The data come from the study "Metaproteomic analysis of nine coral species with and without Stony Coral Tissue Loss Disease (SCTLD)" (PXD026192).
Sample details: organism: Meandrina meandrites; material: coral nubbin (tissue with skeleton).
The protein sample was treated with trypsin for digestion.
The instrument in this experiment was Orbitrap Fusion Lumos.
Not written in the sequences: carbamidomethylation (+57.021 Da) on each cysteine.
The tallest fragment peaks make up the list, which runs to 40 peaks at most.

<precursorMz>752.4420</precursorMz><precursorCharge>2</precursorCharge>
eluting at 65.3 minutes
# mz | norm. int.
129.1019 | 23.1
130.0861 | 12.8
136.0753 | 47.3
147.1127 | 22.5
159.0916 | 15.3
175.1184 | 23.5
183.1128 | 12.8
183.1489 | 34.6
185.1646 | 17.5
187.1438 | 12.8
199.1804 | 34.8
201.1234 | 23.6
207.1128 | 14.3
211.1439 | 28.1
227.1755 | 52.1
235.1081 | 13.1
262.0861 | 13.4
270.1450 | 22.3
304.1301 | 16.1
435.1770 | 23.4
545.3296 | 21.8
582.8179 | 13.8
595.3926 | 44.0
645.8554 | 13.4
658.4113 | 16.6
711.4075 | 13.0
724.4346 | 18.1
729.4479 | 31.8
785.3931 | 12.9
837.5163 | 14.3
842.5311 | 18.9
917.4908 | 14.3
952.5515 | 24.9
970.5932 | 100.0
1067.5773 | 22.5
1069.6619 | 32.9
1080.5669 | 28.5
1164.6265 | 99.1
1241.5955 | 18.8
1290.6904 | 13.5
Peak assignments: none made
Candidates: no confident match